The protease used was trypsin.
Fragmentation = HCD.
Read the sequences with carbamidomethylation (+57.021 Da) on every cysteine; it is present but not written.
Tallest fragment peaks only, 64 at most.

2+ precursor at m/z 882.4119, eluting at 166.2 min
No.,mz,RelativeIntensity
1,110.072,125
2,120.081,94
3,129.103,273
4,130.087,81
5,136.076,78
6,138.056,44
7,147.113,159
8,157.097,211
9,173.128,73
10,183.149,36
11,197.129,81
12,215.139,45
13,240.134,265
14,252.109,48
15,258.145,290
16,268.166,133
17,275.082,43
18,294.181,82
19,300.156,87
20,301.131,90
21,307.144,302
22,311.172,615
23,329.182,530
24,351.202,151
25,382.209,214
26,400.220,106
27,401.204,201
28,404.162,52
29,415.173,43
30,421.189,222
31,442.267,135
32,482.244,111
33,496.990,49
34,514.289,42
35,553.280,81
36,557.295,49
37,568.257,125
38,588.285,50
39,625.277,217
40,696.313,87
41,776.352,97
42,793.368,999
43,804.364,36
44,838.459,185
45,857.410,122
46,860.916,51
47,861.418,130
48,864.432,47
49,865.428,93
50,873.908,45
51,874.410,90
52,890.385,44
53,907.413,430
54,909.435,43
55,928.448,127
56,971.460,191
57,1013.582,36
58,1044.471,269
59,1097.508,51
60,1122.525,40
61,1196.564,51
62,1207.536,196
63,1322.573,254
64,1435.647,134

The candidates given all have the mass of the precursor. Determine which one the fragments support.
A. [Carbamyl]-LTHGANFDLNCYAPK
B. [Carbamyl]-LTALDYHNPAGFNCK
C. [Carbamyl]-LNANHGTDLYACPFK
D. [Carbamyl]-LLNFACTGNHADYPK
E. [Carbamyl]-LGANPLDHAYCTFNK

B, namely [Carbamyl]-LTALDYHNPAGFNCK. Matching the b and y ions to the spectrum gives 5 for A, 21 for B, 4 for C, 3 for D and 4 for E.

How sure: 99%
Peak identities:
mz,ion
110.072,imm(H)
120.081,imm(F)
129.103,a1
130.087,y1-NH3
136.076,imm(Y)
147.113,y1
157.097,b1
240.134,b2-H2O
252.109,internal-HN
258.145,b2
275.082,internal-NC
300.156,internal-ALD
301.131,internal-YH
307.144,y2
311.172,b3-H2O
329.182,b3
401.204,internal-TALD
404.162,y3-NH3
415.173,internal-YHN
421.189,y3
442.267,b4
557.295,b5
568.257,y4
625.277,y5
696.313,y6
793.368,y7
804.364,y14++
857.410,b7
873.908,p-NH3++
874.410,p-NH3++ isotope
890.385,y8-NH3
907.413,y8
971.460,b8
1044.471,y9
1122.525,b10-NH3
1196.564,b11
1207.536,y10
1322.573,y11
1435.647,y12